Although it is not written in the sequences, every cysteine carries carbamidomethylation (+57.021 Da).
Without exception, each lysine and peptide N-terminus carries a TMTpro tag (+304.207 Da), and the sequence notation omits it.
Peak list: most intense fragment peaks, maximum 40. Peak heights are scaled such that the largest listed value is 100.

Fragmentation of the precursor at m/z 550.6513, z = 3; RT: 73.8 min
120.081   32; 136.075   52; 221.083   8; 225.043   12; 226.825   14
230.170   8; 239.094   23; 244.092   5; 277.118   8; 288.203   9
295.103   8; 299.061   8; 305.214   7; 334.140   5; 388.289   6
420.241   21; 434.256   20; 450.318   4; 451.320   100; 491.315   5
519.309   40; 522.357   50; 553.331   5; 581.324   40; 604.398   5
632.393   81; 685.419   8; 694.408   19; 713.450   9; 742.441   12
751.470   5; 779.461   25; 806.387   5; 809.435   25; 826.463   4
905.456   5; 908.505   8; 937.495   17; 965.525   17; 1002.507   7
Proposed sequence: EFLDQYVK
Certainty: 0.99
Could also be: nothing close
Modifications: only the fixed ones | Molecular formula: C65[13C]14H122N12[15N]4O21 | Calculated monoisotopic mass: 1648.9322 Da | Intensity explained: 45% | Bond coverage: 6 of 7 | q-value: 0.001 | Protein match: ABC-type daunorubicin resistance ATP-binding protein (drrA, Q6MHF8) | Protein's organism: Bdellovibrio bacteriovorus
Annotated peaks: imm. F = 120.081 | imm. Y = 136.075 | int. DQ = 244.092 | intact tag = 305.214 | b1 = 434.256 | y1 = 451.320 | a2 = 553.331 | b2 = 581.324 | b3 = 694.408 | y3 = 713.450 | b4 = 809.435 | b5 = 937.495

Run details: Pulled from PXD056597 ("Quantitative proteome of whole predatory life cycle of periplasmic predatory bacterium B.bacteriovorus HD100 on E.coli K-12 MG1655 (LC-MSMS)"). Material from Bdellovibrio bacteriovorus HD100 was analysed. The sample: strain: HD100 and K-12 MG1655; material: cell pellet; genotype: wild type; medium: Ca/HEPES buffer. The proteins were cleaved with trypsin. The measurements were made on Orbitrap Fusion Lumos.